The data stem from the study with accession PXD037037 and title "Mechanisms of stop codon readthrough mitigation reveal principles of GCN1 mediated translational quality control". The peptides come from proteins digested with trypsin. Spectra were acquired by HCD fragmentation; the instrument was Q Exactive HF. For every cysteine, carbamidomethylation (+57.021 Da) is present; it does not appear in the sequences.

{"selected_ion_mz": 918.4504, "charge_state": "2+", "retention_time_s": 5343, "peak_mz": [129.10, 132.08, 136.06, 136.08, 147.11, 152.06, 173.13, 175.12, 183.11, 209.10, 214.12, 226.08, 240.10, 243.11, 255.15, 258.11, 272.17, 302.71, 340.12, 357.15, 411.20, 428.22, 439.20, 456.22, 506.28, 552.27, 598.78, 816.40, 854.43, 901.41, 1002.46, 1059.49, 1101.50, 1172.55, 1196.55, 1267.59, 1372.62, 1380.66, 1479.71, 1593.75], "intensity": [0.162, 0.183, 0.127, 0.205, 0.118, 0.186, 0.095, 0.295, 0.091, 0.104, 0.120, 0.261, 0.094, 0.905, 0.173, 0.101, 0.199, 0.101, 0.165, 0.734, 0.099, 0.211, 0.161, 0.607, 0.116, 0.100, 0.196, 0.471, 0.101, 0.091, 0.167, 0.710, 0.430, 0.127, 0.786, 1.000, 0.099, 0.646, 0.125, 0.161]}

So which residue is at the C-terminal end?
Arginine, written R.

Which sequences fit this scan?
NQNVIAHGADFYAYPR 0.99

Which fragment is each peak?
y11 (1267.59); b2 (243.11); y10 (1196.55); b3 (357.15); y9 (1059.49); y12 (1380.66); b4 (456.22); y6 (816.40); y1 (175.12); b2-NH3 (226.08); a4 (428.22); imm(Y) (136.08); y2 (272.17); y10++ (598.78); y2-NH3 (255.15); y8 (1002.46); b3-NH3 (340.12); b4-NH3 (439.20); internal NV (214.12); y4 (506.28); internal AH (209.10); b5-NH3 (552.27)

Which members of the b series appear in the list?
b2, b3 and b4.

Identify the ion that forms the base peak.
The ion y11 gives the peak at m/z 1267.59; it corresponds to the last 11 residues (AHGADFYAYPR), charge 1+.

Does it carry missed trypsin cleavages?
None.

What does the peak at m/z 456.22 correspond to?
It is b4 at m/z 456.22: the first 4 residues (NQNV), charge 1+.